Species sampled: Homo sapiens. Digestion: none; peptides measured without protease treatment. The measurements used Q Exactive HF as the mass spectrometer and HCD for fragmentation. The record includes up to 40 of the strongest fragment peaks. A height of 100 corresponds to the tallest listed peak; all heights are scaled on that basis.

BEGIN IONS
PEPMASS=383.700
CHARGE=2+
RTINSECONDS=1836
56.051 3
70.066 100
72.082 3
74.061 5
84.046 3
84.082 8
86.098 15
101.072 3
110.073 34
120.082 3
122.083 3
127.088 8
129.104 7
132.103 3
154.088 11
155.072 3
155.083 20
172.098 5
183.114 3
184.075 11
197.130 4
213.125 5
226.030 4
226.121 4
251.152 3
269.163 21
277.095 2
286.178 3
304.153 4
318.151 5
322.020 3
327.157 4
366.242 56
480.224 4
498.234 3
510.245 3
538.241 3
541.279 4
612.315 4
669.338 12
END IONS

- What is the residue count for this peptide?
  8 residues in total.

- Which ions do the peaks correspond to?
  [(132.103, "y1"), (269.163, "y2"), (541.279, "y5"), (612.315, "y6"), (669.338, "y7"), (155.083, "b2"), (226.121, "b3"), (498.234, "b6"), (318.151, "b7^2+"), (251.152, "y2-H2O"), (480.224, "b6-H2O"), (127.088, "a2"), (70.066, "P immonium"), (84.046, "Q-NH3 immonium"), (86.098, "L/I immonium"), (101.072, "Q immonium"), (110.073, "H immonium")]

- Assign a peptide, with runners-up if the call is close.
  PGAGSQHL
Posterior probability: 99%

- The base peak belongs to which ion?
  Assignment for m/z 70.066: P immonium, i.e. the immonium ion of proline.

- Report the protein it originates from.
  DNA replication licensing factor MCM6 (MCM6, Q14566), residues 9 to 16.

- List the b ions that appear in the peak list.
  b2, b3, b6 and b7.

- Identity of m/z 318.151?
  The annotation at m/z 318.151 is b7^2+, which stands for the first 7 residues (PGAGSQH), charge 2+.